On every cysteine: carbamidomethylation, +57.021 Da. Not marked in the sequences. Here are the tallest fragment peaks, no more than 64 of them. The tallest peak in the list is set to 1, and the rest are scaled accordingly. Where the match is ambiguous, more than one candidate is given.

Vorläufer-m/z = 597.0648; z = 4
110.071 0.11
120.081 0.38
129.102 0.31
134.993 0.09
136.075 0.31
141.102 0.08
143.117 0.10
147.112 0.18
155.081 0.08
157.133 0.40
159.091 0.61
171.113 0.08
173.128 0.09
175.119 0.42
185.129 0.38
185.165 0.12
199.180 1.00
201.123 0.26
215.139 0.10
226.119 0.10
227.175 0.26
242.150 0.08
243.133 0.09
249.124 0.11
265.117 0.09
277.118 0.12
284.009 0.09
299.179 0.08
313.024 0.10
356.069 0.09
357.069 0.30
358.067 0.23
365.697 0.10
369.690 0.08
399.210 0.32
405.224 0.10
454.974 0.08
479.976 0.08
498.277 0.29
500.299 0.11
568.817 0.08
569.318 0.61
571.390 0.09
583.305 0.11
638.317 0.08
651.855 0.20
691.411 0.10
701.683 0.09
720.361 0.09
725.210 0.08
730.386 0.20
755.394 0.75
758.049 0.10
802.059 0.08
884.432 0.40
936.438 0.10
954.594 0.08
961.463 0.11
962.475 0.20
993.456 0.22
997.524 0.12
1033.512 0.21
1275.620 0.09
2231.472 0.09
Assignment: ILEALHEQDLGPALEWAVSHR picked at isotope +1 [high, 90%]
Mods: none
Chemical formula: C107H166N30O32
Intensity explained: 52%
Species: Homo sapiens
Precursor neutral mass: 2384.230 Da (M+1 peak)
Fragment annotation:
* 110.071 = immonium H
* 143.117 = LG-CO internal
* 155.081 = GP internal
* 157.133 = AL-CO internal
* 159.091 = immonium W
* 171.113 = LG internal
* 175.119 = y1+
* 185.129 = AL internal
* 199.180 = a2+
* 215.139 = LE-CO internal
* 226.119 = GPA internal
* 227.175 = b2+
* 243.133 = LE internal
* 369.690 = y6-NH3++
* 399.210 = y3+
* 498.277 = y4+
* 569.318 = y5+
* 583.305 = y10++
* 755.394 = y6+
* 884.432 = y7+
* 997.524 = y8+

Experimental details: Sample from Homo sapiens. Proteins were subjected to digestion with trypsin. Method used for fragmentation: HCD.